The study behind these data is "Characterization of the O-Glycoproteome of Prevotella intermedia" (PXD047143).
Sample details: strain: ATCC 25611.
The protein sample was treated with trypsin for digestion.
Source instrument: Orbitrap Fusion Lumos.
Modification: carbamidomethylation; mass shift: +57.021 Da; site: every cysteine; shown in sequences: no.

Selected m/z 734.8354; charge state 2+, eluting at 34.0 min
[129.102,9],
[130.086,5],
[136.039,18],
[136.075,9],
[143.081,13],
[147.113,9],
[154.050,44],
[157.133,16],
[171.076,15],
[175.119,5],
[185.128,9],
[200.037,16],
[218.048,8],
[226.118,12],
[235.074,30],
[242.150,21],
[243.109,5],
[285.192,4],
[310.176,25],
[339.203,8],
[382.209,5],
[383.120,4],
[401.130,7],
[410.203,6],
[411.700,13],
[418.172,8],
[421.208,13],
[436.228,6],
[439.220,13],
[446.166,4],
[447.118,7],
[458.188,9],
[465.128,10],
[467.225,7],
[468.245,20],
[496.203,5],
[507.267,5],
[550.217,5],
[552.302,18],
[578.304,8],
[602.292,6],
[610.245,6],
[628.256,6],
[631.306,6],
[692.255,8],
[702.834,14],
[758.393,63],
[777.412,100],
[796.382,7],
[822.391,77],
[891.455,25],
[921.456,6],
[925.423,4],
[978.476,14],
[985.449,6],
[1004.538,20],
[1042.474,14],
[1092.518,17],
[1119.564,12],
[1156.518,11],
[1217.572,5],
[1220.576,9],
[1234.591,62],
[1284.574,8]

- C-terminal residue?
  K = lysine.

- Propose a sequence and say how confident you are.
  1. SM(+15.99)N(+0.98)DLNPQLEYK (0.99)

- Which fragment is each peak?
  777.412 → y6
1234.591 → y10
235.074 → b2
310.176 → y2
891.455 → y7
1004.538 → y8
468.245 → internal-PQLE
552.302 → y4
171.076 → b2-CH4SO
702.834 → parent-CH4SO²⁺
439.220 → y3
421.208 → y3-H2O
1119.564 → y9
465.128 → b4
147.113 → y1
136.075 → Y immonium
458.188 → internal-N(+0.98)DLN
129.102 → y1-H2O
339.203 → internal-PQL
692.255 → b6
401.130 → b4-CH4SO
447.118 → b4-H2O
628.256 → b6-CH4SO
631.306 → internal-PQLEY
1217.572 → y10-NH3
130.086 → y1-NH3

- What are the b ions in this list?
  b2, b4 and b6.

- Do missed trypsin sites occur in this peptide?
  It has none.

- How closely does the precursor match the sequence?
  Calculation gives m/z 734.8349, hence an error of +0.7 ppm.